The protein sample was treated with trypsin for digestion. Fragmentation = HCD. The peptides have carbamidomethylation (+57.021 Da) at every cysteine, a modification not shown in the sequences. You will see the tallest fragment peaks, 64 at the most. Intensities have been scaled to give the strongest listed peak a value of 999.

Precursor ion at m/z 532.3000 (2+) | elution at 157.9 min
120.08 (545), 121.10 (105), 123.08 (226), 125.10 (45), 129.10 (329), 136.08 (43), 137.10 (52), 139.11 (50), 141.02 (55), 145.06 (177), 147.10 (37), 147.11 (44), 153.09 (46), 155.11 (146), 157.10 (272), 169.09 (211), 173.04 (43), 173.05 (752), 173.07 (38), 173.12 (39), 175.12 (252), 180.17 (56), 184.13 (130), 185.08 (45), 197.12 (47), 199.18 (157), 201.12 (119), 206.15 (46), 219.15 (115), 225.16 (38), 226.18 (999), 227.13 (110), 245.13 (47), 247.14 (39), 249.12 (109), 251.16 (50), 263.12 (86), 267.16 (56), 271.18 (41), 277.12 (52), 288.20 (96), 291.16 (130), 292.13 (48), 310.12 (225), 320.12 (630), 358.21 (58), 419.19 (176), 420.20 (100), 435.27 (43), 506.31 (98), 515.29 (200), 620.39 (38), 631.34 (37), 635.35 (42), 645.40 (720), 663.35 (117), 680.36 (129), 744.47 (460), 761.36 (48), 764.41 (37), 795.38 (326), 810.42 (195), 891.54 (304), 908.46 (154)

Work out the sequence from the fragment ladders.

The precursor ion (m/z 532.3000, charge 2+) has a neutral mass of 1062.585 Da.

Reading the y ions from the C-terminus, with water plus a proton (19.018) as the start:
y1 175.12: +156.10 = R
y2 288.20: +113.08 = L/I
y3 435.27: +147.07 = F
y5 645.40: +210.13 = perhaps L/I + P (order unknown)
y6 744.47: +99.07 = V
y7 891.54: +147.07 = F
MH+ - last y ion: 172.05 = perhaps D + G (order unknown)

b ions in order from the N-terminus, measured from a proton (1.007):
b(n) 173.05: +172.04 = perhaps D + G (order unknown)
b(n) 320.12: +147.07 = F
b(n) 419.19: +99.07 = V

That gives <gap 172.04>FV<gap 210.13>FLR; these steps do not settle the rest. Mass does not tell L from I, so L stands for either.

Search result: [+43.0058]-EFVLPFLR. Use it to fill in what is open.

The gap of 172.04 is [+43.0058]-E, calculated 172.048.
The gap of 210.13 is LP, calculated 210.137.
Calculated mass 1062.586 Da; observed 1062.585 Da.

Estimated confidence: 0.99
Assignments: 173.05: b1, 645.40: y5, 320.12: b2, 120.08: Imm-F, 744.47: y6, 891.54: y7, 175.12: y1, 515.29: y4-NH3, 145.06: a1, 419.19: b3, 219.15: internal FV-CO, 288.20: y2, 358.21: internal LPF, 292.13: a2, 245.13: internal PF, 435.27: y3, 271.18: y2-NH3, 247.14: internal FV